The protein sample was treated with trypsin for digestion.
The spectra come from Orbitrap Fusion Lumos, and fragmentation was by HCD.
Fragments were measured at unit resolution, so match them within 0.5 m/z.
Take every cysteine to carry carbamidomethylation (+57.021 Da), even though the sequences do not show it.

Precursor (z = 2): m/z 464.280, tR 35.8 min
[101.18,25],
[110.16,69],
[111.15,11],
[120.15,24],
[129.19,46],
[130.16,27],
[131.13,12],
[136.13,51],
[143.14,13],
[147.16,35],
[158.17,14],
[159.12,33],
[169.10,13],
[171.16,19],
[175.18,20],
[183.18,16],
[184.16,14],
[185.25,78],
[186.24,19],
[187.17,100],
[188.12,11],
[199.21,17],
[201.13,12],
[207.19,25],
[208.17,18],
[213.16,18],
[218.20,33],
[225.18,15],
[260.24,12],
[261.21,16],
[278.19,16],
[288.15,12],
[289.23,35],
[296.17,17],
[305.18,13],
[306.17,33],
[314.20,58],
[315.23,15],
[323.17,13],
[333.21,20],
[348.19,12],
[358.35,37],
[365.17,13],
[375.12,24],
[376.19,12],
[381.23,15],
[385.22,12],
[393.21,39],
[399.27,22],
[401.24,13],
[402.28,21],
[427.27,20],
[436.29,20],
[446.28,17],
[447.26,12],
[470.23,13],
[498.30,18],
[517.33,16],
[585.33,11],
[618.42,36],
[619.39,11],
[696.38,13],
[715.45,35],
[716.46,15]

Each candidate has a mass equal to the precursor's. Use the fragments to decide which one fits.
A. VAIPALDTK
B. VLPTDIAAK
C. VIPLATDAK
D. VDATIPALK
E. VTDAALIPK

B = VLPTDIAAK. b and y ion matches: 4 for A, 9 for B, 7 for C, 2 for D and 3 for E.

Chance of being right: 99%
Peak assignments:
mz,ion
129.19,y1-H2O
147.16,y1
185.25,a2
201.13,y2-NH3
213.16,b2
218.20,y2
289.23,y3
358.35,y7++
402.28,y4
517.33,y5
618.42,y6
619.39,y6 isotope
715.45,y7
716.46,y7 isotope